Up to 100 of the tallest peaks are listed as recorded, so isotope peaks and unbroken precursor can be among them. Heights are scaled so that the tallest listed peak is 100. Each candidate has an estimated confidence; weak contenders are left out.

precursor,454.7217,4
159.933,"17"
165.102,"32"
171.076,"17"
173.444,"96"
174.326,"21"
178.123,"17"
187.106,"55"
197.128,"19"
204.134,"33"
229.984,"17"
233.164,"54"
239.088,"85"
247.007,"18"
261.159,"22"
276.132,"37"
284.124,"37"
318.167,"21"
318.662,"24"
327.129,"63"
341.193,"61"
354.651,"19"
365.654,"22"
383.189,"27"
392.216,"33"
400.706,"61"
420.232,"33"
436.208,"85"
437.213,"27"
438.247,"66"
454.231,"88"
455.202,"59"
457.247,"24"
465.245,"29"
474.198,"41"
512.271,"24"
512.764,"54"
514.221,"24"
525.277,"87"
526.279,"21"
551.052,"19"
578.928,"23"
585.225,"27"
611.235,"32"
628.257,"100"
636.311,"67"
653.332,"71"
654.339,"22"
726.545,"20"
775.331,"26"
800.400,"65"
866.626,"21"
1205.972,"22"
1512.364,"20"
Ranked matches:
1) DK[+58.0055]PDNFQLFQSPHGK - moderate, 70%
Interpreted peaks: 628.257: b5, 525.277: y5, 653.332: y6, 636.311: y6-NH3, 438.247: y4, 800.400: y7, 327.129: internal PDN, 341.193: y3, 400.706: y7++, 187.106: y2-NH3, 233.164: internal LF-CO, 512.764: y9-NH3++, 474.198: internal PDNF, 284.124: b2-H2O, 276.132: internal FQ, 420.232: y4-H2O, 204.134: y2, 611.235: b5-NH3, 775.331: b6, 514.221: b4, 318.662: y6-NH3++, 457.247: y8++, 512.271: y9-H2O++, 261.159: internal LF, 654.339: y6 13C, 526.279: y5 13C, 318.167: y6-H2O++

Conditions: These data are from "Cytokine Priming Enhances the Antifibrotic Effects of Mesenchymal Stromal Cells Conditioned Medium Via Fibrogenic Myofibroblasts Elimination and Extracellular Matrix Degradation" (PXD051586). Organism(s): Homo sapiens. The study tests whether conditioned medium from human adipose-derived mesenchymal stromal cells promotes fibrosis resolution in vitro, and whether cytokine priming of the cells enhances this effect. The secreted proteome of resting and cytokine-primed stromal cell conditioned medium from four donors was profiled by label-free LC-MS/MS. Sample conditions: strain: adipose-derived mesenchymal stromal cells; material: conditioned medium; treatment: none (resting); extract: proteins retained on 3 kDa filter. Proteins were proteolysed with trypsin. Run on Orbitrap Fusion.